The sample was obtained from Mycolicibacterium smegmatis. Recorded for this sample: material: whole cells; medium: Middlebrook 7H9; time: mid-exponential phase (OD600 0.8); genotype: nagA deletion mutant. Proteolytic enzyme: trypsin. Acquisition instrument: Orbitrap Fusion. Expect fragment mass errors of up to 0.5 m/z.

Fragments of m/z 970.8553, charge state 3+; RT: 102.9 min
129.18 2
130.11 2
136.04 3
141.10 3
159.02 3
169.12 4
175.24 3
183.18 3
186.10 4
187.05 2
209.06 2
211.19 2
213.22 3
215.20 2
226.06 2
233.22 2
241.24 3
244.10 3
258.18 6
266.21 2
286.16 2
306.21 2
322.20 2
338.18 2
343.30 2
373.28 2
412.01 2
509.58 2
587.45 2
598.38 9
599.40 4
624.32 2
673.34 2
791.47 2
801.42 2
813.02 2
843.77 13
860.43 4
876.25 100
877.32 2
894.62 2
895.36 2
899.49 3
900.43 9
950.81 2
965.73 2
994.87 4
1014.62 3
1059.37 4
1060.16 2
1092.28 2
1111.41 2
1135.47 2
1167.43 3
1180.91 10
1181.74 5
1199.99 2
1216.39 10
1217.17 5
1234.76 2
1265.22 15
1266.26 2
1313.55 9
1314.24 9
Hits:
  WVPPAGGEESLYLRPFVIATEPGLGVR | confident
Modifications: none; Theoretical neutral mass: 2909.5440 Da; Precursor mass error: +0.0 ppm; Share of listed intensity explained: 58%; Backbone bonds with an ion: 11 of 26; Protein match: Branched-chain-amino-acid aminotransferase (ilvE, A0R066); Position in protein: 133-159; Taxon: Mycolicibacterium smegmatis; Observed mass: 2909.544 Da; Residues the ladder does not order: W1-V2, G6-E8, S10-L11, Y12-F16, V17-I18, A19-E21, P22-V26
Ion assignments: 876.25 (y25³⁺), 843.77 (y24³⁺), 1216.39 (y23²⁺), 1180.91 (y22²⁺), 900.43 (b16²⁺), 598.38 (y6), 1313.55 (y25²⁺), 258.18 (a2), 994.87 (y18²⁺), 599.40 (y6 iso1), 1059.37 (y19²⁺), 175.24 (y1), 899.49 (y9), 136.04 (imm Y), 286.16 (b2), 894.62 (y16²⁺)